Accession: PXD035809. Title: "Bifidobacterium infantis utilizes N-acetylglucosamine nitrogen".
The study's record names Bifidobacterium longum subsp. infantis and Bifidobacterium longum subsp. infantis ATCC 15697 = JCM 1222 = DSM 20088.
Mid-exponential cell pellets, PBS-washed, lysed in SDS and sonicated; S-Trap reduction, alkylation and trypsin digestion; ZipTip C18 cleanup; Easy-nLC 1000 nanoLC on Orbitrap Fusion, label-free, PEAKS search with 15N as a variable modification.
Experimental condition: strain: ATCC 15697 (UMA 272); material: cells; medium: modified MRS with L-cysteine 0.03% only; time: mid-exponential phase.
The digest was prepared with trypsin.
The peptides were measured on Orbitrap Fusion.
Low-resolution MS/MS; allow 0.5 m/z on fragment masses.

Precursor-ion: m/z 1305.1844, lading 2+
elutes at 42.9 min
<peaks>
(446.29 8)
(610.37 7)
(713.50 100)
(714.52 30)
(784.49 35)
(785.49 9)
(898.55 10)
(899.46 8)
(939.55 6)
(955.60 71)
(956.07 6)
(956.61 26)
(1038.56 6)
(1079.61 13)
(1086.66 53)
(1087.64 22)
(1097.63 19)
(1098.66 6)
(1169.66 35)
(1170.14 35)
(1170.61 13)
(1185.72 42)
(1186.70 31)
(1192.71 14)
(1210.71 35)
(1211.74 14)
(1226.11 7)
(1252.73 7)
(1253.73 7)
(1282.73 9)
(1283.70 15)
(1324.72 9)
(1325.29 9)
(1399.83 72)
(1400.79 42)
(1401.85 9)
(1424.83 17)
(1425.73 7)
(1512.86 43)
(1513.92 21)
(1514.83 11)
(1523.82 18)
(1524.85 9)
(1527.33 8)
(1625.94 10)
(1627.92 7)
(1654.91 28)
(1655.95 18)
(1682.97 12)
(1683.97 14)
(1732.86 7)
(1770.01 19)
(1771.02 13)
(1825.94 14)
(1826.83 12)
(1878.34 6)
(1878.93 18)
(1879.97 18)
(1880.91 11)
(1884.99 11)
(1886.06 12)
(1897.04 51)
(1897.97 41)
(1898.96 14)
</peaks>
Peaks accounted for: 446.29 y4, 713.50 y7, 784.49 y8, 898.55 y9, 955.60 y10, 1086.66 y11, 1185.72 y12, 1399.83 y14, 1512.86 y15, 1625.94 y16, 1682.97 y17, 1770.01 y18, 1884.99 y19, 1169.66 y24^2, 1226.11 y25^2, 610.37 b7, 1097.63 b12, 1210.71 b13, 1424.83 b15, 1523.82 b16, 1654.91 b17, 1825.94 b19, 1897.04 b20, 1282.73 y13-18, 1283.70 y13-17, 1079.61 b12-18, 1192.71 b13-18, 1878.93 b20-18, 1683.97 a18, 714.52 y7+i, 785.49 y8+i, 1087.64 y11+i, 1098.66 b12+i, 1186.70 y12+i, 1211.74 b13+i, 1400.79 y14+i, 1425.73 b15+i, 1513.92 y15+i, 1524.85 b16+i, 1655.95 b17+i, 1771.02 y18+i, 1826.83 b19+i, 1886.06 y19+i, 1897.97 b20+i
Possible identities:
1) TGLPAVADDSGLIVDVMGNAPGILSAR - 99%
Precursor error: +0.5 ppm; Explained intensity: 83%; Protein: dITP/XTP pyrophosphatase (Blon_0412, B7GN27); Position in protein: 66-92; Organism: Bifidobacterium longum; Observed mass: 2608.354 Da; Stretches of unproven order: T1-G2, P4-A7, V14-D15, P21-I23, L24-R27